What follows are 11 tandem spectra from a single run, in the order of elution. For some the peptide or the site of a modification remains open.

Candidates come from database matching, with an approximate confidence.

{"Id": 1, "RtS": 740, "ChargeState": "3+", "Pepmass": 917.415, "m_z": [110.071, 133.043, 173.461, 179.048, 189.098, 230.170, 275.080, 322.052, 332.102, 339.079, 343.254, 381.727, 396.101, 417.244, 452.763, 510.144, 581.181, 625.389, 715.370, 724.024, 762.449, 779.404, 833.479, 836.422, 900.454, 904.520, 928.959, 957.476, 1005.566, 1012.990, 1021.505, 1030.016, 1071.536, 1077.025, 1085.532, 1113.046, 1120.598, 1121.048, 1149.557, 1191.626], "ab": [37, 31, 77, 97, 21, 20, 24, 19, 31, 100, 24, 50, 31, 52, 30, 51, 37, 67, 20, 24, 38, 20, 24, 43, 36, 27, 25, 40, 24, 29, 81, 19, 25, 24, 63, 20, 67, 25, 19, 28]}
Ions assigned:
mz,ion
110.071,H immonium
133.043,C(cam) immonium
179.048,y_1
230.170,tag ion
275.080,GGC[Carbamidomethyl] internal
332.102,GGGC[Carbamidomethyl] internal
339.079,y_2
343.254,b_1
381.727,b_5 2+
396.101,y_3
417.244,b_6 2+
452.763,b_7 2+
510.144,y_5
581.181,y_6
625.389,b_4
715.370,b_12 2+
762.449,b_5
779.404,b_14 2+
833.479,b_6
836.422,b_15 2+
900.454,b_16 2+
904.520,b_7
928.959,b_17 2+
957.476,b_18 2+
1005.566,b_8
1012.990,b_19-NH3 2+
1021.505,b_19 2+
1077.025,b_20-NH3 2+
1085.532,b_20 2+
1120.598,b_9
1121.048,b_21 2+
1149.557,b_22 2+
1191.626,b_10
ID: [TMT6plex]-IGPQHAATN[Deamidated]ATHAGNQGGQQAGGGC[Carbamidomethyl]C[Carbamidomethyl]
Est. probability: 99%
Intensity explained: 86%

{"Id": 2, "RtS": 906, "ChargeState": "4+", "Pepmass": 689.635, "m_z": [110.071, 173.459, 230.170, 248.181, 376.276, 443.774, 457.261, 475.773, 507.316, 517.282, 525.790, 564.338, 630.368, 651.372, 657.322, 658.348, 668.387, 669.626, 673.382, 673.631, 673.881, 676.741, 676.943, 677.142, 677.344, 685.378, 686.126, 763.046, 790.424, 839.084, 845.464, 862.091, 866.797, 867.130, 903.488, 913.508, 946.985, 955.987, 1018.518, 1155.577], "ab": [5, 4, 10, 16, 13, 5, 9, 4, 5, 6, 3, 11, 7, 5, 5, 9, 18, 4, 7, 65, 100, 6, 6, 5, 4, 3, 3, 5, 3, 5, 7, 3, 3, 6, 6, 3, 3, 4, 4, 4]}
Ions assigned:
mz,ion
230.170,tag ion
376.276,y_1
630.368,b_7-H2O 2+
673.382,y_7-H2O 2+
673.881,y_7-H2O 2+ M+1
903.488,y_11 2+
ID: [TMT6plex]-M[Oxidation]K[TMT6plex]TNSLQNEEK[TMT6plex]EENK[TMT6plex] with an M+1 precursor
Est. probability: 55%
Next best: [TMT6plex]-M[Oxidation]K[TMT6plex]TN[Deamidated]SLQNEEK[TMT6plex]EENK[TMT6plex] - 5%
The extra dalton could be deamidation or an isotope peak.

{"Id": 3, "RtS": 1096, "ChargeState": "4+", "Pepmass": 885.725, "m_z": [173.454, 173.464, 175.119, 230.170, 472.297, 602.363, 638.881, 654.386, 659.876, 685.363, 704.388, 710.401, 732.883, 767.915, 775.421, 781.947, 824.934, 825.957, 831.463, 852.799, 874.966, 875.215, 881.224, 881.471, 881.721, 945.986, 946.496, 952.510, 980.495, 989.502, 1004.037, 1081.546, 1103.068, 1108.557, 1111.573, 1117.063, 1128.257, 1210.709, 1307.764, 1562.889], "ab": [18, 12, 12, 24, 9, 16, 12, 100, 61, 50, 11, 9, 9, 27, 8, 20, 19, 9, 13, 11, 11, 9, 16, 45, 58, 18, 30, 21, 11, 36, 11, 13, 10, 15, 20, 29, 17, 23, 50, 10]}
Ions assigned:
mz,ion
175.119,y_1
230.170,tag ion
472.297,b_2
602.363,b_7 2+
654.386,y_10 2+
659.876,b_8 2+
685.363,y_6
704.388,b_4
710.401,b_9 2+
775.421,b_5
781.947,y_13 2+
881.224,precursor-NH3 4+
881.471,b_12 2+
980.495,b_14-NH3 2+
1210.709,y_9
1307.764,y_10
1562.889,y_13
ID: [TMT6plex]-LEMTAAK[TMT6plex]N[Deamidated]TNNNQSPSAPPAK[TMT6plex]PPSTQR with an M+1 precursor
Est. probability: 75%
Next best: [TMT6plex]-LEMTAAK[TMT6plex]NTNNN[Deamidated]QSPSAPPAK[TMT6plex]PPSTQR with an M+1 precursor - 10%

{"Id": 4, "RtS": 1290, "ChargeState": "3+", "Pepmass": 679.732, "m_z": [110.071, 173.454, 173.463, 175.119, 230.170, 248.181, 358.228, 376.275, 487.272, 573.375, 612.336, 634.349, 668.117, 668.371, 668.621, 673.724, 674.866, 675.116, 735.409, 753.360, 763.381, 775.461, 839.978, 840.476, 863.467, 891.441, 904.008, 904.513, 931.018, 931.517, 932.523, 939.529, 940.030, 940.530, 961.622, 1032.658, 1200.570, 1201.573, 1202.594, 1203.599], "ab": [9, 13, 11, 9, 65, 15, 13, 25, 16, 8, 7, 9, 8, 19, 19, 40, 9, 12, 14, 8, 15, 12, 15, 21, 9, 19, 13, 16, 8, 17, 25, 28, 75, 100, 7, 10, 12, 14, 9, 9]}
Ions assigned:
mz,ion
230.170,tag ion
358.228,b_1
376.275,y_1
487.272,b_2
573.375,y_6 2+
673.724,precursor-NH3 3+
763.381,b_4
775.461,y_9 2+
839.978,y_10 2+
840.476,y_10 2+ M+1
891.441,b_5
961.622,y_4
1032.658,y_5
ID: [TMT6plex]-QEFEQLANNK[TMT6plex]K[TMT6plex] with an M+1 precursor
Est. probability: 99%
Intensity explained: 35%

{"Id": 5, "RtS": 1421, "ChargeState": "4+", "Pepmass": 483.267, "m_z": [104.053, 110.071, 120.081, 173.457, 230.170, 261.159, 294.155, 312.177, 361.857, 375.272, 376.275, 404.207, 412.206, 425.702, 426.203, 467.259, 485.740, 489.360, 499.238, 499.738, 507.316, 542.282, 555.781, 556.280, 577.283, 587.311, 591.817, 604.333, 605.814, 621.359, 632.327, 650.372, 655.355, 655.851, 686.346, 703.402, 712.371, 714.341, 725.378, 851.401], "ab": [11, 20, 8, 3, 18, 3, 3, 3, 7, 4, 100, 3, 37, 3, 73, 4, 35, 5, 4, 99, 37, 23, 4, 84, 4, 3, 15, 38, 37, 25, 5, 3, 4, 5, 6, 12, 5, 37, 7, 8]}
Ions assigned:
mz,ion
104.053,M immonium
110.071,H immonium
120.081,F immonium
230.170,tag ion
261.159,FL internal
376.275,y_1
404.207,b_7 3+
426.203,b_4 2+
499.738,b_5 2+
507.316,y_2
556.280,b_6 2+
577.283,b_2
604.333,y_3-NH3
605.814,b_7 2+
621.359,y_3
686.346,a_3
703.402,y_4-NH3
712.371,b_9 2+
714.341,b_3
851.401,b_4
ID: [TMT6plex]-EW[Dioxidation]HHFLVVNMK[TMT6plex]
Est. probability: 90%
Intensity explained: 78%

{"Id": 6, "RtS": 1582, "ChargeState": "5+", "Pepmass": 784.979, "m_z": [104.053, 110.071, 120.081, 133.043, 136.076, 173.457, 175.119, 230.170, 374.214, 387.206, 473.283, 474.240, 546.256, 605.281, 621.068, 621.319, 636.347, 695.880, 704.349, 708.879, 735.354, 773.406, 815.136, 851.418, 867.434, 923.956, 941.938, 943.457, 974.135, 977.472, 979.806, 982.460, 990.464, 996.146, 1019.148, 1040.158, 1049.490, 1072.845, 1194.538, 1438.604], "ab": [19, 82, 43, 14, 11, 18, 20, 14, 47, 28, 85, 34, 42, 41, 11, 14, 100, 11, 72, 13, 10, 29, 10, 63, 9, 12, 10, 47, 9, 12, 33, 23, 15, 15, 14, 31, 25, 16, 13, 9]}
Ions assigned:
mz,ion
104.053,M immonium
110.071,H immonium
120.081,F immonium
133.043,C(cam) immonium
136.076,Y immonium
175.119,y_1
230.170,tag ion
374.214,y_4
387.206,y_7 2+
473.283,y_5
474.240,b_2
546.256,y_10 2+
605.281,b_3
636.347,y_6
704.349,b_4
773.406,y_7
851.418,b_5
943.457,b_19 3+
979.806,y_23 3+
982.460,b_6
990.464,y_9
996.146,b_21 3+
1049.490,b_22 3+
1194.538,b_8
1438.604,b_10
ID: [TMT6plex]-EDMVFMPDEDERK[TMT6plex]EYILNDTGC[Carbamidomethyl]HYVGAAR with an M+2 precursor
Est. probability: 98%
Intensity explained: 82%

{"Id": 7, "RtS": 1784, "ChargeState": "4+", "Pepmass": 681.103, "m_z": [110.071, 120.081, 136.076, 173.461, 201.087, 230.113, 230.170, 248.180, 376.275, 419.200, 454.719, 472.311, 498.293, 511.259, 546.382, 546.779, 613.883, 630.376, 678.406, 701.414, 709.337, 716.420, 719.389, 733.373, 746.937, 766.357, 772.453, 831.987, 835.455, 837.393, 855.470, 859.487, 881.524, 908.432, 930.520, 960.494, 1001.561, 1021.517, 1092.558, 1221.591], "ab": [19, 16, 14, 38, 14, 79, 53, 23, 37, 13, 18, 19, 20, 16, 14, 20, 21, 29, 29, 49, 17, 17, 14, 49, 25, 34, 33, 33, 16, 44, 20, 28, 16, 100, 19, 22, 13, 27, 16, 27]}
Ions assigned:
mz,ion
136.076,Y immonium
201.087,AE internal
230.113,y_2
230.170,tag ion
472.311,NK[TMT6plex] internal
630.376,SANK[TMT6plex] internal
701.414,y_4
709.337,b_4
766.357,b_5
772.453,y_5
837.393,b_6
859.487,y_6
908.432,b_7
930.520,y_7
1001.561,y_8
1021.517,b_8
1092.558,b_9
1221.591,b_10
ID: [TMT6plex]-YSNDGAALAELEEQAASANK[TMT6plex]PN
Est. probability: 99%
Intensity explained: 55%

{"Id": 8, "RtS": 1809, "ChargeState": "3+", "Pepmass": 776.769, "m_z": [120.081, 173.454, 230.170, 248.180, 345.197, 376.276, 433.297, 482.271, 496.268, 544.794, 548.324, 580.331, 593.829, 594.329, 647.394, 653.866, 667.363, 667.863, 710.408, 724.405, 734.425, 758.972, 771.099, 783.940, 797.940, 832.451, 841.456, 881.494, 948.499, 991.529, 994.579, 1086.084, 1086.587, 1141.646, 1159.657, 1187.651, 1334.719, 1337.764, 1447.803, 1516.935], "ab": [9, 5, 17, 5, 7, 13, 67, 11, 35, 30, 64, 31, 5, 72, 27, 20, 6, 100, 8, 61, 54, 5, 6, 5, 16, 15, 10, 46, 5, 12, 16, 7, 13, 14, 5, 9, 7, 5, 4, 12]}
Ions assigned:
mz,ion
120.081,F immonium
230.170,tag ion
345.197,b_1
376.276,y_1
433.297,y_2
496.268,b_4 2+
544.794,b_5 2+
548.324,y_3
594.329,b_6 2+
647.394,y_4
667.863,b_7 2+
724.405,b_8 2+
734.425,y_5
771.099,precursor-NH3 3+
797.940,b_9 2+
832.451,b_10-H2O 2+
841.456,b_10 2+
881.494,y_6
948.499,b_12 2+
991.529,b_4
994.579,y_7
1141.646,y_8
1159.657,a_6
1187.651,b_6
1334.719,b_7
1337.764,y_10
1447.803,b_8
ID: [TMT6plex]-DK[TMT6plex]C[Carbamidomethyl]EPVFLFSVN[Deamidated]GK[TMT6plex]
Est. probability: 99%
Intensity explained: 85%

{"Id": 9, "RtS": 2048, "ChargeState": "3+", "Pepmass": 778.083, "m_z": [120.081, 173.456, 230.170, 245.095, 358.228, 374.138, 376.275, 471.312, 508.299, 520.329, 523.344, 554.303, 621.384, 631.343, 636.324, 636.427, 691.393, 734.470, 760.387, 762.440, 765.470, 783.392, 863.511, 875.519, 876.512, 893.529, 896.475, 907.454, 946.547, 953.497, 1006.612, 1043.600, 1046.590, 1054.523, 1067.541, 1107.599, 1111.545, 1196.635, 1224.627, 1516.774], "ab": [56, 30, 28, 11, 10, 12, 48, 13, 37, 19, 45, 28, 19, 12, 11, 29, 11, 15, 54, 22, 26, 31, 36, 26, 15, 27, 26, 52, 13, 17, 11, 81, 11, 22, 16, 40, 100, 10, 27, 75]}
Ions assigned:
mz,ion
120.081,F immonium
230.170,tag ion
245.095,PM[Oxidation] internal
358.228,b_1
374.138,PM[Oxidation]E internal
471.312,b_2
508.299,y_4
554.303,y_9 2+
621.384,y_5
631.343,b_3
734.470,y_6
760.387,b_4
863.511,y_7
907.454,b_5
946.547,y_8-CH4SO
1043.600,y_9-CH4SO
1054.523,b_6
1107.599,y_9
1111.545,b_7
1196.635,a_8
1224.627,b_8
ID: [TMT6plex]-QLC[Carbamidomethyl]EFFGIPM[Oxidation]EILPHVR with an M+1 precursor
Est. probability: 98%
Intensity explained: 58%

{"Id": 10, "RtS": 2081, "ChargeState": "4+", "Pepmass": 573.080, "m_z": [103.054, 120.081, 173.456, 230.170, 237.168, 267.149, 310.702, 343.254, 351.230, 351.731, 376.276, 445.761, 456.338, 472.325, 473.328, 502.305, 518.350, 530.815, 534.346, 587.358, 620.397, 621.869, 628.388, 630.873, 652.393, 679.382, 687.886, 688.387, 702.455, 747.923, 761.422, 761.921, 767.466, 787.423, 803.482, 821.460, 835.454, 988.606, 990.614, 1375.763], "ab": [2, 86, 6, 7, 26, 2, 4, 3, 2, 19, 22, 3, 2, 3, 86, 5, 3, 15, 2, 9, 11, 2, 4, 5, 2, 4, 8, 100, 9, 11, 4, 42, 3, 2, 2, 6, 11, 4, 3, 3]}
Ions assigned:
mz,ion
120.081,F immonium
230.170,tag ion
237.168,y_2 2+
310.702,y_3 2+
351.731,b_2 2+
376.276,y_1
445.761,b_4 2+
473.328,y_2
502.305,b_5 2+
530.815,b_6 2+
587.358,b_7 2+
620.397,y_3
621.869,b_8-H2O 2+
630.873,b_8 2+
679.382,b_9-H2O 2+
688.387,b_9 2+
702.455,b_2
761.921,b_10 2+
767.466,y_4
835.454,b_11 2+
1375.763,b_9
ID: [TMT6plex]-K[TMT6plex]N[Deamidated]GMIGLSDFFFPK[TMT6plex]
Est. probability: 99%
Intensity explained: 87%

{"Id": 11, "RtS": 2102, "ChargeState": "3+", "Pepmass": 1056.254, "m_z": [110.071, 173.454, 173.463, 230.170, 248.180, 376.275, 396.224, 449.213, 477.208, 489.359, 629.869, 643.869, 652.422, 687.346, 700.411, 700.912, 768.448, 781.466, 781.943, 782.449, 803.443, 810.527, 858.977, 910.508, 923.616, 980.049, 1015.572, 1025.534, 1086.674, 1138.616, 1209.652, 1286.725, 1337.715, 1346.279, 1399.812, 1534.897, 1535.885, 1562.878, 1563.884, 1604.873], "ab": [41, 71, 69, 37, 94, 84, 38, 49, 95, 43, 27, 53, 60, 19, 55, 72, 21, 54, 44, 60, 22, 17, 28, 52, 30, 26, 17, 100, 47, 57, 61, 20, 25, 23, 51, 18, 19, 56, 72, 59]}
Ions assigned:
mz,ion
110.071,H immonium
230.170,tag ion
376.275,y_1
396.224,PGLQ internal
489.359,y_2
643.869,b_10 2+
652.422,y_3
700.411,b_11 2+
700.912,b_11 2+ M+1
781.466,y_4
781.943,b_12 2+
782.449,b_12 2+ M+1
858.977,b_14 2+
910.508,y_5
1025.534,y_6
1138.616,y_7
1209.652,y_8
1286.725,b_10
1337.715,y_9
1399.812,b_11
1562.878,b_12
1563.884,b_12 M+1
1604.873,y_12
ID: [TMT6plex]-Q[Ammonia-loss]VEHPLLSGLLYPGLQALDEEYLK[TMT6plex]
Est. probability: 65%

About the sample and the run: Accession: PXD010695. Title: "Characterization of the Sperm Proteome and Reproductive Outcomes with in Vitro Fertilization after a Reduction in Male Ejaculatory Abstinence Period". Source species: Homo sapiens. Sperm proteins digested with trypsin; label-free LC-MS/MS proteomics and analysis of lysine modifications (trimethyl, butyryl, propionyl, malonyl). Experimental condition: material: sperm from semen; clinical group: normal. Proteins were digested with trypsin. Acquisition: HCD on Orbitrap Fusion.